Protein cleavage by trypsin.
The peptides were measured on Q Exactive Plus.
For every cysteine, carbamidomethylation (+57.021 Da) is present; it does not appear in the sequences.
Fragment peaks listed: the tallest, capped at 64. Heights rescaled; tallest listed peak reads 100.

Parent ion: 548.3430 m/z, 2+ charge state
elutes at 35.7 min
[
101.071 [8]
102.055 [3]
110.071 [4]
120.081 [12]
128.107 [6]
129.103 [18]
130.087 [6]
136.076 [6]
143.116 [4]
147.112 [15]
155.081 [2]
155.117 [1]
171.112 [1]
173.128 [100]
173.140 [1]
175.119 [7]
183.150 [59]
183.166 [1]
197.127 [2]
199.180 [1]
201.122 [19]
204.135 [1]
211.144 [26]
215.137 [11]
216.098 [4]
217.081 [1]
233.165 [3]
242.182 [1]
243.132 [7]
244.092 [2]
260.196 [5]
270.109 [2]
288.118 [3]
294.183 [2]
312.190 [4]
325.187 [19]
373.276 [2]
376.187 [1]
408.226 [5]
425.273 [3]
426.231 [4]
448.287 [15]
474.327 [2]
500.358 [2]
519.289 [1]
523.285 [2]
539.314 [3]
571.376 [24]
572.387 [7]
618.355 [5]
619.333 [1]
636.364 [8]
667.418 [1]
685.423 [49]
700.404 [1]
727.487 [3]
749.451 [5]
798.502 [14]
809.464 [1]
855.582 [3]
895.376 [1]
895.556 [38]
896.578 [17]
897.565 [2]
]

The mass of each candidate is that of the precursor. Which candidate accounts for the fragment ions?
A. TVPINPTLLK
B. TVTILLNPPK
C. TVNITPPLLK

Final answer: A, TVPINPTLLK. b and y ions that find a matching peak: 10 for A, 4 for B and 6 for C.

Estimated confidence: confident, 99%
Interpreted peaks:
a2	173.13
internal-PI-CO	183.15
y6	685.42
y8	895.56
internal-PI	211.14
y5	571.38
b2	201.12
internal-PIN	325.19
y1-H2O	129.10
y8^2	448.29
y1	147.11
y7	798.50
internal-TL	215.14
internal-PINPTL	636.36
y1-NH3	130.09
y2	260.20
internal-INPT	426.23
internal-PTL	312.19
internal-PTLL	425.27
y3	373.28
internal-PINPT	523.29
internal-VP	197.13
y4	474.33
y6-H2O	667.42